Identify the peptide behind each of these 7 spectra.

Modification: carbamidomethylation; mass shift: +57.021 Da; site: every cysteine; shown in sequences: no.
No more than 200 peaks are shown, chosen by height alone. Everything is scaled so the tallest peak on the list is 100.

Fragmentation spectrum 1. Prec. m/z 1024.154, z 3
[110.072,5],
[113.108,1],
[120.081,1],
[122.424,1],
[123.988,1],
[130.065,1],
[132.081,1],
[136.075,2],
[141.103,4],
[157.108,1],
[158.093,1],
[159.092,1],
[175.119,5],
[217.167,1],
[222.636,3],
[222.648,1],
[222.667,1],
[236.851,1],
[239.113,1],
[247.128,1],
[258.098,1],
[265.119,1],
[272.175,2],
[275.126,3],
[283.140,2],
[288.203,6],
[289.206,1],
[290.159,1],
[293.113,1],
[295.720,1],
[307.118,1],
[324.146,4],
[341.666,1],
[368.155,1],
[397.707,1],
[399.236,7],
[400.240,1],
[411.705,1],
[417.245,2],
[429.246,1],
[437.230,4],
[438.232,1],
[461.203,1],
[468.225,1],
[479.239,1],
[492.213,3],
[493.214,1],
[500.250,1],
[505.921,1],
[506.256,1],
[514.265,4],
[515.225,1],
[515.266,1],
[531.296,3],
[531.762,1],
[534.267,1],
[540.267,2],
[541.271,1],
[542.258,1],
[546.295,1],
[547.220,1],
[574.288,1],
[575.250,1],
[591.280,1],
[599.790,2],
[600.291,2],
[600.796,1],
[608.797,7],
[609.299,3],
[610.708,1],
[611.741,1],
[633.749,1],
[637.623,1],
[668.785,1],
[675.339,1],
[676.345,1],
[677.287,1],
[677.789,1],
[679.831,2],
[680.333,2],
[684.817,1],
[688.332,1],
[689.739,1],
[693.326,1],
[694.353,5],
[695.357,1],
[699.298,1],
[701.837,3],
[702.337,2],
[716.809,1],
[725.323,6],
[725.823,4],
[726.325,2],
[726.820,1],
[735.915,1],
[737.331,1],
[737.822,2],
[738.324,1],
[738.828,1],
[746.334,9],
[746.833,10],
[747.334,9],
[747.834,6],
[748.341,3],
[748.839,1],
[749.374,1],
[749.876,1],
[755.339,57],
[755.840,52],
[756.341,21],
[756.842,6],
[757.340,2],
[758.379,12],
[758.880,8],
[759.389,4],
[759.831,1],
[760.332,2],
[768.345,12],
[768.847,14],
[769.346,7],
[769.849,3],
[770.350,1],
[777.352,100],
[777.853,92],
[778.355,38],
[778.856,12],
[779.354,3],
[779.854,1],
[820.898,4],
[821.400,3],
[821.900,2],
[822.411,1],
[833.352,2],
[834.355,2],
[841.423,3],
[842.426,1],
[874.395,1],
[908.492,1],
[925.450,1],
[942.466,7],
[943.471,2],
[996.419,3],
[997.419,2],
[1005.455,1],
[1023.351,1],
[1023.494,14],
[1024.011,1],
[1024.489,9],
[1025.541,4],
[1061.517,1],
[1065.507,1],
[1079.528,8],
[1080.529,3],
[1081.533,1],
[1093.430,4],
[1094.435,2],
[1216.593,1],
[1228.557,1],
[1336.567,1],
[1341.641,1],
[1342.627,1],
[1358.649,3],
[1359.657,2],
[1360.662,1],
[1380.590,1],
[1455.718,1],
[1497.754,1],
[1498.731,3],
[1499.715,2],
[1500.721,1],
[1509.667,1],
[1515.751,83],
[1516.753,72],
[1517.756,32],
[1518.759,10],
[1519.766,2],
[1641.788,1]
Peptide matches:
1. EHGIVTNWDDMEKIWHHTFYNELR: 90%
Peak labels: 1515.751: y11, 1516.753: y11 M+1, 1517.756: y11 M+2, 758.379: y11++, 1518.759: y11 M+3, 758.880: y11++ M+1, 1079.528: y8, 399.236: y3-H2O, 608.797: y9++, 942.466: y7, 288.203: y2, 694.353: y5, 175.119: y1, 110.072: H immonium, 514.265: y4-NH3, 437.230: int IWH, 759.389: y11++ M+2, 1080.529: y8 M+1, 841.423: y6, 609.299: y9++ M+1, 701.837: y10++, 1498.731: y11-NH3, 540.267: y8++, 943.471: y7 M+1, 136.075: Y immonium, 417.245: y3, 599.790: y9-H2O++, 600.291: y9-H2O++ M+1, 702.337: y10++ M+1, 438.232: int IWH M+1, 159.092: W immonium, 120.081: F immonium, 1061.517: y8-H2O, 1216.593: y9, 157.108: y1-H2O, 749.374: y11-H2O++, 695.357: y5 M+1, 1081.533: y8 M+2, 842.426: y6 M+1, 693.326: y10-NH3++, 461.203: int WHH, 749.876: y11-H2O++ M+1, 515.266: y4-NH3 M+1, 400.240: y3-H2O M+1, 158.093: y1-NH3, 575.250: b10-H2O++, 574.288: int IWHH, 239.113: a2, 600.796: y9-H2O++ M+2, 925.450: y7-NH3, 289.206: y2 M+1

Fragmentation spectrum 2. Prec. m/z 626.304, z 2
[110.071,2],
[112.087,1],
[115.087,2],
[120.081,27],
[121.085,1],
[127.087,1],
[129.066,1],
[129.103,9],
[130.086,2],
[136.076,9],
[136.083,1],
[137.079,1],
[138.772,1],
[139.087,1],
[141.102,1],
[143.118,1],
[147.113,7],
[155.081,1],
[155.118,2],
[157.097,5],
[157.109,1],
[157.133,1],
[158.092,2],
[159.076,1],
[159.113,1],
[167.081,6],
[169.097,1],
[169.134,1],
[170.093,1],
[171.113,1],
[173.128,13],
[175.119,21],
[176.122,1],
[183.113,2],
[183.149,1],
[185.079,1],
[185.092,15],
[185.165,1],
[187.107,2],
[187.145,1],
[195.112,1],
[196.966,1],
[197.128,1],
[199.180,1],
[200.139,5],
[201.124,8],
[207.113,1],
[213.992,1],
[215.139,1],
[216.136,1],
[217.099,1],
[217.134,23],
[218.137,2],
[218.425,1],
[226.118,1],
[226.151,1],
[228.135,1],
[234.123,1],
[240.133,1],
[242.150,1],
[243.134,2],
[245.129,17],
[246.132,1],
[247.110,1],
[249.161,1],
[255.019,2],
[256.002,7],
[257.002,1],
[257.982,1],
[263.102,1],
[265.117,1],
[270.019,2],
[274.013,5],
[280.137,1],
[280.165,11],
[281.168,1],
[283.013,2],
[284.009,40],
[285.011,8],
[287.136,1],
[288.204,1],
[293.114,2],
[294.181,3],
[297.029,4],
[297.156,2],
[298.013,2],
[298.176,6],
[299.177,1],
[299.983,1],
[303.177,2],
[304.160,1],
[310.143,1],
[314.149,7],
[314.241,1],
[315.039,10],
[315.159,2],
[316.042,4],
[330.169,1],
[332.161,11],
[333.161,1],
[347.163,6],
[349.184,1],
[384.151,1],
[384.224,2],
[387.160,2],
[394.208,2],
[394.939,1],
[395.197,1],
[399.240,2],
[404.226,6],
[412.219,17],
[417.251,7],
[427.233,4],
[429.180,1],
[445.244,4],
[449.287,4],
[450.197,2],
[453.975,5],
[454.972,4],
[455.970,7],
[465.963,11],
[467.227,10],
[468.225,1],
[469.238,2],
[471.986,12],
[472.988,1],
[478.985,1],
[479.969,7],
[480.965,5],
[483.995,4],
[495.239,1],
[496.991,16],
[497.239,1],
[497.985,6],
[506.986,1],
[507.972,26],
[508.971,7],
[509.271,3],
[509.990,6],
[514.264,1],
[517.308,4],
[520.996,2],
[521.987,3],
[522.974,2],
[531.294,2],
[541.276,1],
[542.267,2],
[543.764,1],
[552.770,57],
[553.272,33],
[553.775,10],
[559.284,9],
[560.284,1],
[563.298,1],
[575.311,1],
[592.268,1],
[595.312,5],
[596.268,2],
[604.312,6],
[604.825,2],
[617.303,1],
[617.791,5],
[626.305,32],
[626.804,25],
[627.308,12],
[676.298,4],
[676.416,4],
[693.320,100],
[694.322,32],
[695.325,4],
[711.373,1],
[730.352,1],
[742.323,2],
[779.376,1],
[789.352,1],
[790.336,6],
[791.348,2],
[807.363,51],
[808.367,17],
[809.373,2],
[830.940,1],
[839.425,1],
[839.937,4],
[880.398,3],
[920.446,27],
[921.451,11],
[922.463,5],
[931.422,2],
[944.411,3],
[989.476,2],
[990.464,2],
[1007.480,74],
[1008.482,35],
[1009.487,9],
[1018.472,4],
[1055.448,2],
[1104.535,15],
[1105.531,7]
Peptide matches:
1. FPSLNPEYER: 99%
Peak labels: 693.320: y5, 1007.480: y8, 552.770: y9++, 807.363: y6, 1008.482: y8 M+1, 553.272: y9++ M+1, 626.305: precursor++, 694.322: y5 M+1, 120.081: F immonium, 920.446: y7, 626.804: precursor++ M+1, 217.134: a2, 175.119: y1, 808.367: y6 M+1, 245.129: b2, 412.219: int PSLN, 1104.535: y9, 185.092: int PS, 173.128: int SL-CO, 627.308: precursor++ M+2, 280.165: int PSL-H2O, 921.451: y7 M+1, 332.161: b3, 467.227: y3, 553.775: y9++ M+2, 559.284: b5, 136.076: Y immonium, 1009.487: y8 M+2, 201.124: int SL, 1105.531: y9 M+1, 314.149: b3-H2O, 417.251: a4, 298.176: int PSL, 790.336: y6-NH3, 167.081: int PS-H2O, 347.163: y5++, 200.139: int LN-CO, 157.097: int PS-CO, 617.791: precursor-NH3++, 695.325: y5 M+2, 676.298: y5-NH3, 427.233: b4-H2O, 445.244: b4, 509.271: int PSLNP, 293.114: int EY, 450.197: y3-NH3, 596.268: y4, 989.476: y8-H2O, 158.092: y1-NH3, 531.294: a5, 931.422: b8-NH3, 542.267: b5-NH3, 183.113: int SL-H2O, 218.137: a2 M+1, 809.373: y6 M+2, 265.117: int EY-CO, 789.352: y6-H2O, 228.135: int LN, 121.085: F immonium M+1, 281.168: int PSL-H2O M+1, 543.764: y9-H2O++, 617.303: precursor-H2O++, 560.284: b5 M+1, 304.160: y2, 541.276: b5-H2O, 333.161: b3 M+1, 299.177: int PSL M+1, 137.079: Y immonium M+1, 287.136: y2-NH3, 495.239: y8-H2O++, 176.122: y1 M+1, 246.132: b2 M+1, 157.109: y1-H2O, 112.087: R-NH3 immonium

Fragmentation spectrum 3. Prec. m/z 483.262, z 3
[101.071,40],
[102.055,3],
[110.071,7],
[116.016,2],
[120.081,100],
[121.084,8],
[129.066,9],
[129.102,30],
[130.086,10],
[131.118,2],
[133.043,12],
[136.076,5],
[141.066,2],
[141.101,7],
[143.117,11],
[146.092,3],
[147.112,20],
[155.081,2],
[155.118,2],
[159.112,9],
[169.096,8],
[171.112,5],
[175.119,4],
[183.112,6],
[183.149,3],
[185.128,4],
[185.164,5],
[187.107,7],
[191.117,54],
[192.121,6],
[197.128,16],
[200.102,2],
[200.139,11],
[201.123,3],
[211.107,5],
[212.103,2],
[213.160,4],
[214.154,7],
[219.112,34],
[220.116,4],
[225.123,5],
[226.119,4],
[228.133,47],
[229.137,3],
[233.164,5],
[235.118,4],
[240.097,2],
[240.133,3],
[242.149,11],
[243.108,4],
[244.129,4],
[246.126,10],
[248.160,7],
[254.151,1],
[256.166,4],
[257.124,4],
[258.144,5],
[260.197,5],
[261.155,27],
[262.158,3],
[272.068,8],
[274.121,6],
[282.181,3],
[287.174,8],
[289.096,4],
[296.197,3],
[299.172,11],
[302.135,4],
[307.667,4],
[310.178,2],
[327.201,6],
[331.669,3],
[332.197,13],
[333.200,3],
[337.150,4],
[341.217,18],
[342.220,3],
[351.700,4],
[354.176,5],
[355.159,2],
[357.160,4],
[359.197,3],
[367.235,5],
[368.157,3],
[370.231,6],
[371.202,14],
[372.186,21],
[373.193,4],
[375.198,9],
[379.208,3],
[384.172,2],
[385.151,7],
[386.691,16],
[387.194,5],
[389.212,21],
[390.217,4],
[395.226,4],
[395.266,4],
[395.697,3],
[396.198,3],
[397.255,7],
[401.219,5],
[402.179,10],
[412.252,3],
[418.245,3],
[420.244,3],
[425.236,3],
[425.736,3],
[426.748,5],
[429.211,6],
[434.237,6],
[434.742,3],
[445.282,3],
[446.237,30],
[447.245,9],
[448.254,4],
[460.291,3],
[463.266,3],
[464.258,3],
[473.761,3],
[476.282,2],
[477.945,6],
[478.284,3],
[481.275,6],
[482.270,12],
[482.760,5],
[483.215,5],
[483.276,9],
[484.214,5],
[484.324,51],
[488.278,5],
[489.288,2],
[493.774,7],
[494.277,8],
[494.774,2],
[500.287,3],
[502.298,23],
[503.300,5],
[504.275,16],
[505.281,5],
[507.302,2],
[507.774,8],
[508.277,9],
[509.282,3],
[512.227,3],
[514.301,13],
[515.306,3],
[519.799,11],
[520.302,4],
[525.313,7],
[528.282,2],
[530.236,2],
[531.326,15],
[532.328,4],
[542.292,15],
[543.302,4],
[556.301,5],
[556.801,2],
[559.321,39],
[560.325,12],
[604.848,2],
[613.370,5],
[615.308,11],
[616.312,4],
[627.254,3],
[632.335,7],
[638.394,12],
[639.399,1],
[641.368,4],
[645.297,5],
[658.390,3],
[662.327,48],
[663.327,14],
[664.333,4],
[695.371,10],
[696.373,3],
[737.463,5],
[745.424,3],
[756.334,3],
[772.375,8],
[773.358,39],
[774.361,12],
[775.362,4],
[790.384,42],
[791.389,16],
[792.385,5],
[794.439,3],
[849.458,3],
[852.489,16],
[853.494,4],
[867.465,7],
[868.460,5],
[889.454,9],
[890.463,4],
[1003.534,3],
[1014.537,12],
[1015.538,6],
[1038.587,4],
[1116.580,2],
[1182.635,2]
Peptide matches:
1. AFLNLVQCIQNK: 99%
Peak labels: 120.081: F immonium, 191.117: a2, 662.327: y5, 228.133: int LN, 790.384: y6, 101.071: Q immonium, 773.358: y6-NH3, 559.321: b5, 219.112: b2, 129.102: y1-H2O, 446.237: b4, 261.155: y2, 502.298: y4, 389.212: y3, 372.186: y3-NH3, 147.112: y1, 341.217: int LNL, 791.389: y6 M+1, 531.326: a5, 542.292: b5-NH3, 371.202: y3-H2O, 663.327: y5 M+1, 332.197: b3, 774.361: y6-NH3 M+1, 560.325: b5 M+1, 133.043: C(cam) immonium, 200.139: int LN-CO, 242.149: int IQ, 402.179: int QCI, 246.126: int CI-CO, 130.086: y1-NH3, 889.454: y7, 375.198: int FLN, 121.084: F immonium M+1, 214.154: int IQ-CO, 327.201: int NLV, 429.211: b4-NH3, 274.121: int CI, 192.121: a2 M+1, 792.385: y6 M+2, 645.297: y5-NH3, 185.164: int LV-CO, 503.300: y4 M+1, 289.096: int QC, 532.328: a5 M+1, 243.108: int QN, 220.116: b2 M+1, 775.362: y6-NH3 M+2, 244.129: y2-NH3, 213.160: int LV, 641.368: b6-NH3, 373.193: y3-NH3 M+1, 390.217: y3 M+1, 890.463: y7 M+1, 664.333: y5 M+2, 395.697: y6++, 658.390: b6, 342.220: int LNL M+1, 331.669: y5++, 418.245: a4, 262.158: y2 M+1, 396.198: y6++ M+1, 333.200: b3 M+1, 229.137: int LN M+1, 1116.580: y9, 530.236: int QCIQ

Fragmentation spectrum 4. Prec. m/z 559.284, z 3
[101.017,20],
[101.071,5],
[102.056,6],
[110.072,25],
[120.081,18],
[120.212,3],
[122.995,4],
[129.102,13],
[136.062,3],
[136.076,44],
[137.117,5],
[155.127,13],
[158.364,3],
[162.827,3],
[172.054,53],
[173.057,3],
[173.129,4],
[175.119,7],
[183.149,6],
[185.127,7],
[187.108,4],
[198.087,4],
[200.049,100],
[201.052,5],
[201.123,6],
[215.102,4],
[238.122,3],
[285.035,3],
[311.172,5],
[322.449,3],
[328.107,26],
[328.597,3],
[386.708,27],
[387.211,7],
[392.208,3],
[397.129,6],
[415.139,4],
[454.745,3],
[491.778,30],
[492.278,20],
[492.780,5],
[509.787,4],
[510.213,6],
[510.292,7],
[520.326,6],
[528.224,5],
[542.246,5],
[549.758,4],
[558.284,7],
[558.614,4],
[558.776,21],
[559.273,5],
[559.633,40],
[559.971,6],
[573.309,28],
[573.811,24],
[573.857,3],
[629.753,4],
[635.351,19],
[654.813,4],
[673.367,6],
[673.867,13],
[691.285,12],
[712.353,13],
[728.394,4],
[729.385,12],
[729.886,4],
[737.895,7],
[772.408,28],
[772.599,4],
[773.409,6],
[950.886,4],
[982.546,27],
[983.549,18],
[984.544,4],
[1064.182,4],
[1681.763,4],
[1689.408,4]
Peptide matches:
1. [+42.0106]-CQSIYPLHDVFVR: 90%
Peak labels: 136.076: Y immonium, 491.778: y8++, 772.408: y6, 573.309: y9++, 982.546: y8, 386.708: y6++, 110.072: H immonium, 573.811: y9++ M+1, 492.278: y8++ M+1, 635.351: y5, 120.081: F immonium, 983.549: y8 M+1, 387.211: y6++ M+1, 175.119: y1, 673.367: y11++, 773.409: y6 M+1, 520.326: y4, 492.780: y8++ M+2, 101.071: Q immonium, 984.544: y8 M+2, 728.394: y12-H2O++

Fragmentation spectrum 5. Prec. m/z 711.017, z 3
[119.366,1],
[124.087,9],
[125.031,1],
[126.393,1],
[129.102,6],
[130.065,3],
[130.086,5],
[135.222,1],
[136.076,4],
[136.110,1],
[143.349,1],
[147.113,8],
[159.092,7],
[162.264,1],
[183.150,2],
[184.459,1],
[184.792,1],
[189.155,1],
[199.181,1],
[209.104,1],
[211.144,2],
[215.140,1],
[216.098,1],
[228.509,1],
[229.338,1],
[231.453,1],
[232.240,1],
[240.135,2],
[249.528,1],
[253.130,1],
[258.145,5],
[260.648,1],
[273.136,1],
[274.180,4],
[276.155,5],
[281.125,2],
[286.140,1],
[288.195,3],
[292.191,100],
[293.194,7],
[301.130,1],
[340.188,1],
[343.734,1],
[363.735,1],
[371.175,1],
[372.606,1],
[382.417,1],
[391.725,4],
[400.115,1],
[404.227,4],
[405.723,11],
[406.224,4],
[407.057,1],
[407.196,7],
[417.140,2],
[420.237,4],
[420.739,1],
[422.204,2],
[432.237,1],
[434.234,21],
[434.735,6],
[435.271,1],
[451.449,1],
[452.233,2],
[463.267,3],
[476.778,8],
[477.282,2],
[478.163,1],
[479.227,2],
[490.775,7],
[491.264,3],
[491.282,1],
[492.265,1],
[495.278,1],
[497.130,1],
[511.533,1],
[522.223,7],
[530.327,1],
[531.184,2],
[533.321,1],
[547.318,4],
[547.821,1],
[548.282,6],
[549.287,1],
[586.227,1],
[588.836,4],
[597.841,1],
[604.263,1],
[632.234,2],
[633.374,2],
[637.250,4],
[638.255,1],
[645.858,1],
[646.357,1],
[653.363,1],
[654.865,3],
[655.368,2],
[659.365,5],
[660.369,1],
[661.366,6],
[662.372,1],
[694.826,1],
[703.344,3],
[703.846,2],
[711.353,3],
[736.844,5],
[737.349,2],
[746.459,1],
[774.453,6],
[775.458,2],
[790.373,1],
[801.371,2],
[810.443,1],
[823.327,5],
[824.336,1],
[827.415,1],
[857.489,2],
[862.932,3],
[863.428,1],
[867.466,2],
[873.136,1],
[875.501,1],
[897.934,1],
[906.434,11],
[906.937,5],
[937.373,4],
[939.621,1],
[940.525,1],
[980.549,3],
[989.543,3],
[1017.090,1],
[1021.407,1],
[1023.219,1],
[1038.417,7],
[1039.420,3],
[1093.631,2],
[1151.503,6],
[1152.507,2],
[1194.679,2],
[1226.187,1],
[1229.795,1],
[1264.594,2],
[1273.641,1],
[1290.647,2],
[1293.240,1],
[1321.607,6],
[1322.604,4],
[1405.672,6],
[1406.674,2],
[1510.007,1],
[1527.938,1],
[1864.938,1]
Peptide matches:
1. [+42.0106]-KYPIEHGIITNWDDMEK: 85%
Peak labels: 147.113: y1, 1038.417: y8, 407.196: y3, 159.092: W immonium, 522.223: y4, 1321.607: y11, 129.102: y1-H2O, 1151.503: y9, 258.145: y2-H2O, 276.155: y2, 823.327: y6, 130.086: y1-NH3, 937.373: y7, 136.076: Y immonium, 637.250: y5, 1322.604: y11 M+1, 1039.420: y8 M+1, 1152.507: y9 M+1, 417.140: int WDD, 1264.594: y10, 531.184: int NWDD, 638.255: y5 M+1, 824.336: y6 M+1, 340.188: int PIE

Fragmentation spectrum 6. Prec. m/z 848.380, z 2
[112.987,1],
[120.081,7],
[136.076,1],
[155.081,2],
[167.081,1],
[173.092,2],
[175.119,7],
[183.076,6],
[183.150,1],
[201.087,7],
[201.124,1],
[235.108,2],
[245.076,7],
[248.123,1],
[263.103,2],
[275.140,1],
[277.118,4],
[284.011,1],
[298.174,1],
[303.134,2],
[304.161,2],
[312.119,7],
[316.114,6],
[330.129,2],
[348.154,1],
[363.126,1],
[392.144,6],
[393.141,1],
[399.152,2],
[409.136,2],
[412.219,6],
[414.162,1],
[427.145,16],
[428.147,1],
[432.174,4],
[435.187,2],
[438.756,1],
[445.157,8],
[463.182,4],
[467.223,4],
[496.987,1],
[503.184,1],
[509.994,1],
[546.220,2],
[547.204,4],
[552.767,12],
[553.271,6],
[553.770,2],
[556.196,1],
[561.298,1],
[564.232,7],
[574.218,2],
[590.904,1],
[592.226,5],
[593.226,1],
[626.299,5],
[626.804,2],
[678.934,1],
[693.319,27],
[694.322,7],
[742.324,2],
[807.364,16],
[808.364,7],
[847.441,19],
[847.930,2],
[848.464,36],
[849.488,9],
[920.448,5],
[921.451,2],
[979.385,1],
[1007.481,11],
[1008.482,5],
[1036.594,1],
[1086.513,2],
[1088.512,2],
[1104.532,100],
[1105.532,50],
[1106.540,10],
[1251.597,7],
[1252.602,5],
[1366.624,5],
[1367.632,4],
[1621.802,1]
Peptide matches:
1. EAEDFPSLNPEYER: 99%
Peak labels: 1104.532: y9, 1105.532: y9 M+1, 693.319: y5, 807.364: y6, 427.145: b4-H2O, 552.767: y9++, 1007.481: y8, 1106.540: y9 M+2, 445.157: b4, 120.081: F immonium, 694.322: y5 M+1, 175.119: y1, 245.076: int ED, 1251.597: y10, 564.232: a5, 312.119: b3-H2O, 201.087: b2, 808.364: y6 M+1, 183.076: b2-H2O, 412.219: int PSLN, 392.144: int EDF, 553.271: y9++ M+1, 316.114: int AED, 1366.624: y11, 1008.482: y8 M+1, 592.226: b5, 1252.602: y10 M+1, 920.448: y7, 626.299: y10++, 467.223: y3, 463.182: int AEDF, 1367.632: y11 M+1, 173.092: a2, 921.451: y7 M+1, 235.108: int DF-CO, 304.161: y2, 330.129: b3, 1086.513: y9-H2O, 626.804: y10++ M+1, 574.218: b5-H2O, 263.103: int DF, 553.770: y9++ M+2, 428.147: b4-H2O M+1, 593.226: b5 M+1, 136.076: Y immonium, 298.174: int PSL, 201.124: int SL

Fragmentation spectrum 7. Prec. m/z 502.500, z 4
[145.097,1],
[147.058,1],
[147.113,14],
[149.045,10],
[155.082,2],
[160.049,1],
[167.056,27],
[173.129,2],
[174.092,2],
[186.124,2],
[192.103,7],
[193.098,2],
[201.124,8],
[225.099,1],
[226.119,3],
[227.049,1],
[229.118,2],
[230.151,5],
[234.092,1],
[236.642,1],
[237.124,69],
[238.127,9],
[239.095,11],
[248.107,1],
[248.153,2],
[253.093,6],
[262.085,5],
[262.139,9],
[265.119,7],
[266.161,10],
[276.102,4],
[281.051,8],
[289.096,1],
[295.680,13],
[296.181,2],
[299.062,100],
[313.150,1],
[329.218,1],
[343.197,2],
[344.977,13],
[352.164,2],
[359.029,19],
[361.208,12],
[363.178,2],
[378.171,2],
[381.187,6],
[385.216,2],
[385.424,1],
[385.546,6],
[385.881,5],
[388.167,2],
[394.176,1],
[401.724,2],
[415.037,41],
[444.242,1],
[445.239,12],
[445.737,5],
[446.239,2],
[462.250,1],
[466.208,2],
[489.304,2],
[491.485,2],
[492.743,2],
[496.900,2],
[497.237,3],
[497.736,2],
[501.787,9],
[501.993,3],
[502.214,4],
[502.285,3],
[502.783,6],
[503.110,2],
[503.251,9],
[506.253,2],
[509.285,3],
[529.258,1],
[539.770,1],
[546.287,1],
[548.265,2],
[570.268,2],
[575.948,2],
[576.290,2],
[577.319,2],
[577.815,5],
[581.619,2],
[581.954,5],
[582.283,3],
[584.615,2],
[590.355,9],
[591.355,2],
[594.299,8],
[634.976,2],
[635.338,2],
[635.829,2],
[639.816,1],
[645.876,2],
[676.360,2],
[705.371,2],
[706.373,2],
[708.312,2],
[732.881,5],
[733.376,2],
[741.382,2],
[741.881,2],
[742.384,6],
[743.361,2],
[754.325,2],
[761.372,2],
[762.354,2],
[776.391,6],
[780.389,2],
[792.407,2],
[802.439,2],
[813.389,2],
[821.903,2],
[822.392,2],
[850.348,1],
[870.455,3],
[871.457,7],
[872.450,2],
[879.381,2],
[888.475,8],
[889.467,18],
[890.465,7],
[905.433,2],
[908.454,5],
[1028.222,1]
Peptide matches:
1. TYTCNVNHKPSN[+0.9840]TKVDK: 90%
Peak labels: 237.124: a2, 889.467: y8, 147.113: y1, 295.680: y5++, 361.208: y3, 445.239: y8++, 590.355: y5, 262.139: y2, 238.127: a2 M+1, 265.119: b2, 871.457: y8-H2O, 890.465: y8 M+1, 385.546: y10+++, 385.881: y10+++ M+1, 445.737: y8++ M+1, 577.815: y10++, 732.881: y13-NH3++, 509.285: y9++, 446.239: y8++ M+2, 705.371: y6, 741.881: y13++ M+1, 792.407: y7, 591.355: y5 M+1, 296.181: y5++ M+1, 343.197: y3-H2O, 581.619: y15+++, 741.382: y13++, 489.304: y4, 329.218: int TKV, 236.642: y4-NH3++

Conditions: Species sampled: Homo sapiens. The method of fragmentation was HCD.